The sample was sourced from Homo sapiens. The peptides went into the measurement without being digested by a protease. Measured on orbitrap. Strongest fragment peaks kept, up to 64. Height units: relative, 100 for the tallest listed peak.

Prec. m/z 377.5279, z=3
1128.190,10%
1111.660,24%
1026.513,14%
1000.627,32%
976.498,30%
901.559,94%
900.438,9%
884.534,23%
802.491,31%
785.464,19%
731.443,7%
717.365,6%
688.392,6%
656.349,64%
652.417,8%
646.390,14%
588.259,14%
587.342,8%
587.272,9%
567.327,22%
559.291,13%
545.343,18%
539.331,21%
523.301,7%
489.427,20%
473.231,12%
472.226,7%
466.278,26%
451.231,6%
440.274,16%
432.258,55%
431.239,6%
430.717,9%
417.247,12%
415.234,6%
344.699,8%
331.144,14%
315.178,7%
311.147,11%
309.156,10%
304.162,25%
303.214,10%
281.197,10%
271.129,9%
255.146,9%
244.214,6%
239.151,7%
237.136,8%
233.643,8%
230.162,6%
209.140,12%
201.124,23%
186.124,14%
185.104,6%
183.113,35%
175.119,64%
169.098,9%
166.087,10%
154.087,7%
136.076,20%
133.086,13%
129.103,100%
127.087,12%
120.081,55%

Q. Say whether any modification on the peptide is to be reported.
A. No reportable modification.

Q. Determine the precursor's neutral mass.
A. Using (m/z − 1.00728) × 3, the mass is 1129.562 Da.

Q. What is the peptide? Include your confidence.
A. NVNDTFHKR (very high)

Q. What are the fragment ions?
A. 120.081 [F immonium], 175.119 [y1], 186.124 [a2], 303.214 [y2], 344.699 [y5^2], 440.274 [y3], 587.342 [y4], 688.392 [y5], 900.438 [y7-17]
Probably co-isolated: EVVRTIKER, charge 3, m/z 377.23; its peaks: 304.162 [y2], 432.258 [y3], 545.343 [y4], 646.390 [y5], 802.491 [y6], 901.559 [y7], 1000.627 [y8]